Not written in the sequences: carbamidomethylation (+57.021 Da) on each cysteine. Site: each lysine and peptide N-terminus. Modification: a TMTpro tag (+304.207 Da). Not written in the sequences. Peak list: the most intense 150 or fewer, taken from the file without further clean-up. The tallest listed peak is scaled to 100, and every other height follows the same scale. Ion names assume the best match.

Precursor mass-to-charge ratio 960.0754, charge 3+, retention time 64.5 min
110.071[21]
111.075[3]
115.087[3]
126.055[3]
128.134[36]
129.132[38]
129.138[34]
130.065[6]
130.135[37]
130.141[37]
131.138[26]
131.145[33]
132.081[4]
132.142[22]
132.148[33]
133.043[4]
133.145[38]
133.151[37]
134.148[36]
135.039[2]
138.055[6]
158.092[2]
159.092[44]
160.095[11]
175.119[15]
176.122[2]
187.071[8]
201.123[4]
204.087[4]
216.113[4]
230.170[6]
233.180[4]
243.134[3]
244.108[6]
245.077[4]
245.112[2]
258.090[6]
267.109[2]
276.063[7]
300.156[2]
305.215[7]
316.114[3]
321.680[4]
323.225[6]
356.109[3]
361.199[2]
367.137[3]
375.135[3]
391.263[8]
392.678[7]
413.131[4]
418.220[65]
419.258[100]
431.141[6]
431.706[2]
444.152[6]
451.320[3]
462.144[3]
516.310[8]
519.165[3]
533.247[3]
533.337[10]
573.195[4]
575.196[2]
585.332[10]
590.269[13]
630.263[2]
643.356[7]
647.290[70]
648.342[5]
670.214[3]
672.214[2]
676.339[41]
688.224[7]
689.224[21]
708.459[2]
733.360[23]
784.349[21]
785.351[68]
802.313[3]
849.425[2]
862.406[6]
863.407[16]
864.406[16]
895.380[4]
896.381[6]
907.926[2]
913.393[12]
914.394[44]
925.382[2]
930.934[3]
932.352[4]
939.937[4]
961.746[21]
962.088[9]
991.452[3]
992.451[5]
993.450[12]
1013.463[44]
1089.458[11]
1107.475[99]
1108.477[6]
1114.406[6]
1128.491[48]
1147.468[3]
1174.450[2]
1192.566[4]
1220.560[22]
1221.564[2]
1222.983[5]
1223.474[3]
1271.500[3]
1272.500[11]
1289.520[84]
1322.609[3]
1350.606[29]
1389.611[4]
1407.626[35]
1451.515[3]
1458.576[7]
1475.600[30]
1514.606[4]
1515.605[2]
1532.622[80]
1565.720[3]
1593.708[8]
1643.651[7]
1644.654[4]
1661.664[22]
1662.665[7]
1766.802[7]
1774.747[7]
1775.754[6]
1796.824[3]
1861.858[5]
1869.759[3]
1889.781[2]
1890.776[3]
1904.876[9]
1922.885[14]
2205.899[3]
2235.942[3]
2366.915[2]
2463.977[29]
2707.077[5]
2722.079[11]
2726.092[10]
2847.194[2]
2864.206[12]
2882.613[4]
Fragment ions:
* 175.119 = y_1+
* 361.199 = y_2+
* 418.220 = y_3+
* 533.247 = y_4+
* 590.269 = y_5+
* 647.290 = y_6+
* 784.349 = y_7+
* 392.678 = y_7++
* 913.393 = y_8+
* 419.258 = b_1+
* 516.310 = b_2+
* 676.339 = b_3+
* 733.360 = b_4+
* 862.406 = b_5+
* 991.452 = b_6+
* 158.092 = y_1-NH3+
* 630.263 = y_6-NH3+
* 895.380 = y_8-H2O+
* 1869.759 = y_16-H2O+
* 1089.458 = b_7-NH3+
* 391.263 = a_1+
* 648.342 = a_3+
* 300.156 = int. LEG
* 316.114 = int. GEE
* 367.137 = int. HGGD
* 375.135 = int. CDV
* 431.141 = int. GEED
* 444.152 = int. PCGE
* 462.144 = int. WCD
* 519.165 = int. GWCD
* 573.195 = int. PCGEE
* 688.224 = int. PCGEED
* 110.071 = Imm-H
* 133.043 = Imm-C(cam)
* 159.092 = Imm-W
* 305.215 = tag ion
* 128.134 = reporter ion
* 129.132 = reporter ion
* 129.138 = reporter ion
* 130.135 = reporter ion
* 130.141 = reporter ion
* 131.138 = reporter ion
* 131.145 = reporter ion
* 132.142 = reporter ion
* 132.148 = reporter ion
* 133.145 = reporter ion
* 133.151 = reporter ion
* 134.148 = reporter ion
* 111.075 = Imm-H iso1
* 160.095 = Imm-W iso1
* 176.122 = y_1+ iso1
Candidate: NPCGEEDLEGWCDVEHGGDGWR, firm, 99%
Matched intensity: 47%
Cleavages seen: 14 of 21
From protein: F-box protein 2 (Fbxo2, A0A8I6A9Y7)
Position in protein: 226-247
Organism: Rattus norvegicus

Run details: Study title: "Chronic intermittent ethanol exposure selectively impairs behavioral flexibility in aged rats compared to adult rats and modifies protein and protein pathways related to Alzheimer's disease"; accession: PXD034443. The biological material was derived from Rattus norvegicus. Sample conditions: material: hippocampus; time: aged (70 weeks old at start); tmt mix: ethanol gavage and water gavage rats; fraction: 1. Enzymatic digestion was performed using trypsin. Note that the instrument was Q Exactive HF.